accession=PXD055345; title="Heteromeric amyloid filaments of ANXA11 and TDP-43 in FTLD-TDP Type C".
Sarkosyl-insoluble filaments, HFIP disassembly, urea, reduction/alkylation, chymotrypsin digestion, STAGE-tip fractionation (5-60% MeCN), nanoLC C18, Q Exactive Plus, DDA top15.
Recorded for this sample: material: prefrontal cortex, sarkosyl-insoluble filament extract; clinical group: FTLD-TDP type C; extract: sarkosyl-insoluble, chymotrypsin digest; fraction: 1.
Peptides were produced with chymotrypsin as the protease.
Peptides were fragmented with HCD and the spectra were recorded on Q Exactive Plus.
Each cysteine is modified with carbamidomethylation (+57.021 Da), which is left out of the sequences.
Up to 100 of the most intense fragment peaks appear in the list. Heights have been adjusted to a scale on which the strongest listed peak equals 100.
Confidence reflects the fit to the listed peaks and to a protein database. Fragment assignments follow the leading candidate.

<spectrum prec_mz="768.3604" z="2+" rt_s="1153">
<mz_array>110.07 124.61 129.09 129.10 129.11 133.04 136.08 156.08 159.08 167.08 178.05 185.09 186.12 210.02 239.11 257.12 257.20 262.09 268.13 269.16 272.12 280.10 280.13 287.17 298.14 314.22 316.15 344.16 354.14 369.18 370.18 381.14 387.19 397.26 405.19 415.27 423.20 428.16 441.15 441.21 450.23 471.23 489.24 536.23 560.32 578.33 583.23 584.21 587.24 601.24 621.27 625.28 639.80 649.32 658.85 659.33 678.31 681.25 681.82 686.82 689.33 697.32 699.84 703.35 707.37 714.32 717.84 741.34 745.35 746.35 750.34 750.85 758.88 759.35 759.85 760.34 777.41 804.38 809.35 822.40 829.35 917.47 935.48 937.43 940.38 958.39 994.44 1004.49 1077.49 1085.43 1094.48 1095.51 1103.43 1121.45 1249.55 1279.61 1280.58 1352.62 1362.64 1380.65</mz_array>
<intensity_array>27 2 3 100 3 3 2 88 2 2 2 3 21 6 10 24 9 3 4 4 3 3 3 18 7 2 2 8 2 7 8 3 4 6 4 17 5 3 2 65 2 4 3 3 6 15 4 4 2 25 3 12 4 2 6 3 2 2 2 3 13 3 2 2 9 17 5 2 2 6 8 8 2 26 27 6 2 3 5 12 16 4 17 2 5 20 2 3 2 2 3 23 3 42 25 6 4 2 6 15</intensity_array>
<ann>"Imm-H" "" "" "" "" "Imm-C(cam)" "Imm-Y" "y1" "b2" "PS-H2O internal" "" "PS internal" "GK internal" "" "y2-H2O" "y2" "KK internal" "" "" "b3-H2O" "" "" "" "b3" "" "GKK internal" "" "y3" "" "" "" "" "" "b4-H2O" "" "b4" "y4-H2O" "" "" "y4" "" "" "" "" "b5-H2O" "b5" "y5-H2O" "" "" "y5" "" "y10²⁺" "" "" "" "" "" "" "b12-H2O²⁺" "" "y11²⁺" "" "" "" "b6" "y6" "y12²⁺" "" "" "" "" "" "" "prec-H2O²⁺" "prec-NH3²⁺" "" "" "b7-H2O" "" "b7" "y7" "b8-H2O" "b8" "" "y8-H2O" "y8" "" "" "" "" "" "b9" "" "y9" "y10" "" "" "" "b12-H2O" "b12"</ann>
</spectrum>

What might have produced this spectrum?
#1 TGKKYEDICPSTH - very high, 99%

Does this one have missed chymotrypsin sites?
The sequence shows 1: after Y5.

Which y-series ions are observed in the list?
y1, y2, y3, y4, y5, y6, y7, y8, y9, y10, y11 and y12.